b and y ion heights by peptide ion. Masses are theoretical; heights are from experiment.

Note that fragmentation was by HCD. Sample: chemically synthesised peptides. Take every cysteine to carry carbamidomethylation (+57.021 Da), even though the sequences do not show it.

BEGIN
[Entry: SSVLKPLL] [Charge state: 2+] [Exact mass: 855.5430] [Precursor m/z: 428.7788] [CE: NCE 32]
132.1019: 21 y1
175.0713: 30 b2
245.1860: 10 y2
274.1397: 8 b3
341.7467: 2 y6++
342.2387: 100 y3
387.2238: 3 b4
470.3337: 36 y4
515.3188: 1 b5
583.4178: 37 y5
612.3715: 7 b6
682.4861: 14 y6
725.4556: 6 b7
769.5182: 3 y7
END

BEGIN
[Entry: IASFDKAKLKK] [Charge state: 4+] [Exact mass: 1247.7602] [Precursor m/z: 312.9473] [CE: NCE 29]
147.1128: 44 y1
185.1284: 4 b2
275.2078: 20 y2
326.5429: 6 y8+++
355.5536: 7 y9+++
358.2631: 24 y6++
379.2326: 4 y10+++
388.2918: 16 y3
415.7766: 41 y7++
489.3108: 58 y8++
516.3868: 13 y4
532.8268: 100 y9++
587.4239: 45 y5
715.5189: 23 y6
830.5458: 35 y7
END

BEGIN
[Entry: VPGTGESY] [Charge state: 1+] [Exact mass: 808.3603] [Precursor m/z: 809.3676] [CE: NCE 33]
182.0812: 4 y1
197.1284: 9 b2
254.1499: 5 b3
269.1132: 6 y2
355.1976: 9 b4
541.2617: 15 b6
628.2937: 9 b7
710.2991: 100 y7
END

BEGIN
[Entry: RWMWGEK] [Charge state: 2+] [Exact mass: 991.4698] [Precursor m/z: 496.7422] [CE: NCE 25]
147.1128: 65 y1
276.1554: 11 y2
333.1768: 21 y3
343.1877: 4 b2
359.1681: 2 b5++
474.2282: 26 b3
519.2562: 14 y4
650.2966: 5 y5
660.3075: 29 b4
717.3290: 40 b5
836.3760: 7 y6
846.3716: 100 b6
END

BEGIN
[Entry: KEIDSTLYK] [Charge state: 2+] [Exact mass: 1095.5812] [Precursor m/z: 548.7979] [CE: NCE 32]
147.1128: 48 y1
258.1448: 11 b2
310.1761: 58 y2
371.2289: 8 b3
423.2602: 15 y3
486.2558: 13 b4
524.3079: 7 y4
611.3399: 28 y5
674.3356: 15 b6
726.3668: 38 y6
787.4196: 34 b7
839.4509: 100 y7
950.4829: 21 b8
968.4935: 96 y8
END

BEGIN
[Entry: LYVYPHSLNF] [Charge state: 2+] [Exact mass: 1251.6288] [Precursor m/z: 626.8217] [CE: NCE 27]
166.0863: 20 y1
277.1547: 99 b2
280.1292: 6 y2
376.2231: 22 b3
480.2453: 2 y4
488.7480: 2 y8++
544.2822: 2 b9++
617.3042: 22 y5
714.3569: 100 y6
877.4203: 62 y7
973.5142: 7 b8
976.4887: 86 y8
1087.5571: 8 b9
1139.5520: 16 y9
END

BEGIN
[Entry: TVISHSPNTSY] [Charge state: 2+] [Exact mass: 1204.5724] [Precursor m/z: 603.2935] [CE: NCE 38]
182.0812: 100 y1
201.1234: 73 b2
269.1132: 50 y2
314.2074: 5 b3
538.2984: 14 b5
581.2566: 17 y5
625.3304: 51 b6
668.2886: 6 y6
805.3475: 6 y7
836.4261: 26 b8
892.3795: 4 y8
1005.4636: 8 y9
END

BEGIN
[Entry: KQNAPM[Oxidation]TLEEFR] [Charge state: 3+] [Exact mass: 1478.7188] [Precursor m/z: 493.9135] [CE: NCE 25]
175.1190: 6 y1
221.6241: 1 b4++
257.1608: 2 b2
270.1505: 18 b5++
322.1874: 16 y2
343.6682: 21 b6++
347.1819: 7 y5++
394.1920: 16 b7++
397.7058: 3 y6++
442.2408: 51 b4
450.7340: 3 b8++
451.2299: 22 y3
519.7499: 25 y8++
539.2936: 2 b5
555.2684: 3 y9++
580.2725: 100 y4
686.3290: 11 b6
693.3566: 27 y5
787.3767: 20 b7
794.4043: 40 y6
900.4608: 2 b8
941.4397: 2 y7
END

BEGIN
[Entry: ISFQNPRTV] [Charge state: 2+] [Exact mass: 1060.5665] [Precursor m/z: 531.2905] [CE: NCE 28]
201.1234: 28 b2
219.1339: 4 y2
348.1918: 2 b3
357.6983: 7 y6++
375.2350: 4 y3
422.2272: 2 b7++
431.2325: 28 y7++
472.2878: 78 y4
472.7511: 1 b8++
474.7485: 6 y8++
476.2504: 6 b4
586.3307: 88 y5
590.2933: 6 b5
714.3893: 63 y6
843.4471: 4 b7
861.4577: 74 y7
948.4897: 100 y8
END

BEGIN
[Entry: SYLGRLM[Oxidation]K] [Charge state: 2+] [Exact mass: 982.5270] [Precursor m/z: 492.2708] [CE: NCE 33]
147.1128: 15 y1
251.1026: 50 b2
294.1482: 4 y2
364.1867: 2 b3
367.2231: 22 y6++
407.2323: 4 y3
448.7548: 14 y7++
563.3334: 2 y4
577.3093: 7 b5
620.3549: 70 y5
690.3933: 5 b6
733.4389: 100 y6
896.5023: 3 y7
END

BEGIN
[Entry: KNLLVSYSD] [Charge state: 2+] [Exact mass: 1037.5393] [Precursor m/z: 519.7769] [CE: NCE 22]
134.0448: 23 y1
221.0768: 100 y2
356.2292: 8 b3
384.1401: 12 y3
409.7422: 2 b7++
453.2582: 17 b8++
469.3133: 15 b4
471.1722: 40 y4
568.3817: 89 b5
570.2406: 12 y5
655.4138: 20 b6
683.3246: 5 y6
818.4771: 60 b7
905.5091: 18 b8
END